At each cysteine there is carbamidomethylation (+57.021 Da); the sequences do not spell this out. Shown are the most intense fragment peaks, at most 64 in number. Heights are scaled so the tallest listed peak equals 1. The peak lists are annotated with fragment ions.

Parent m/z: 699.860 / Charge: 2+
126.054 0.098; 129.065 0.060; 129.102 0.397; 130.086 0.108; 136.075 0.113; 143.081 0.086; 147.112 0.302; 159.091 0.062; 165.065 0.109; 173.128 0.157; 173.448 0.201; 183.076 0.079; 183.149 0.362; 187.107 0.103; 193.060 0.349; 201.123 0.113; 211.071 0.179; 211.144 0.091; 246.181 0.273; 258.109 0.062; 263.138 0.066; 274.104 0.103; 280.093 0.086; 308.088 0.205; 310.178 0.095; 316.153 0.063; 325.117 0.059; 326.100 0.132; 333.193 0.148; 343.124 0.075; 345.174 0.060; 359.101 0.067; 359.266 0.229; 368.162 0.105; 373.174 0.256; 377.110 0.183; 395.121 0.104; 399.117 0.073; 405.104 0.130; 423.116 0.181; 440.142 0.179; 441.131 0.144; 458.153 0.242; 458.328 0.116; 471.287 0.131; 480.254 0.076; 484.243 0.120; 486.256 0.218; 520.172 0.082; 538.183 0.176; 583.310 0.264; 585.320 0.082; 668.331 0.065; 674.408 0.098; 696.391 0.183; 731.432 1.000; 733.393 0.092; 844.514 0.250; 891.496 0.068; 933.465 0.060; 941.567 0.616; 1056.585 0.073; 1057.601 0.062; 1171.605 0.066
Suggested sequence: unassigned
Precursor neutral mass: 1397.705 Da

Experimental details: The sample comes from Fusobacterium nucleatum subsp. nucleatum ATCC 23726. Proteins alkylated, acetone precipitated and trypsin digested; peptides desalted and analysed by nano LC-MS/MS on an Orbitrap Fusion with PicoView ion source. Sample conditions: strain: ATCC 23726. Protease used: trypsin. Which instrument and fragmentation? Orbitrap Fusion and HCD.